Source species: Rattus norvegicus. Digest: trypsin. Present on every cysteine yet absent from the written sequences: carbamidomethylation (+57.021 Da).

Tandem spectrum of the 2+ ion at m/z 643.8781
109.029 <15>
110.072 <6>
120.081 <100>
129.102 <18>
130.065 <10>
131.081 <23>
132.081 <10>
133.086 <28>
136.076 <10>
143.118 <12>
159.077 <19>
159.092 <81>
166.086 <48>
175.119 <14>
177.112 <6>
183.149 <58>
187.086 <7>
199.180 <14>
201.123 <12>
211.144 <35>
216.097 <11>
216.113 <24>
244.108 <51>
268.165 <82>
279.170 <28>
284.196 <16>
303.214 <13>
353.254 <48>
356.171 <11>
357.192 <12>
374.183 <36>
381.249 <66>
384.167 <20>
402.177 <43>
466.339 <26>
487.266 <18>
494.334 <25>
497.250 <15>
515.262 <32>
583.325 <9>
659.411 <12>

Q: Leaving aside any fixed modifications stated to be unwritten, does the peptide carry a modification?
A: No modification to report.

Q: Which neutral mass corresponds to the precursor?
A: With 1.00728 as the proton mass, (m/z − 1.00728) × 2 = 1285.742 Da.

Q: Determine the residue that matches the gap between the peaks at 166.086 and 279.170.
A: The separation is 113.084, consistent with leucine or isoleucine (L/I) at residue mass 113.084.

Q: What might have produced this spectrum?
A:
1) SAGWIIPIGLLF (99%)

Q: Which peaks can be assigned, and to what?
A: immonium F 120.081, a(2)+ 131.081, b(2)+ 159.077, immonium W 159.092, y(1)+ 166.086, b(3)+ 216.097, PIG internal 268.165, y(2)+ 279.170, IGL internal 284.196, GWI internal 357.192, a(4)+ 374.183, IPIG internal 381.249, b(4)-H2O+ 384.167, b(4)+ 402.177, a(5)+ 487.266, PIGLL internal 494.334, b(5)-H2O+ 497.250, b(5)+ 515.262, y(6)+ 659.411

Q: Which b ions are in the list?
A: b2, b3, b4 and b5.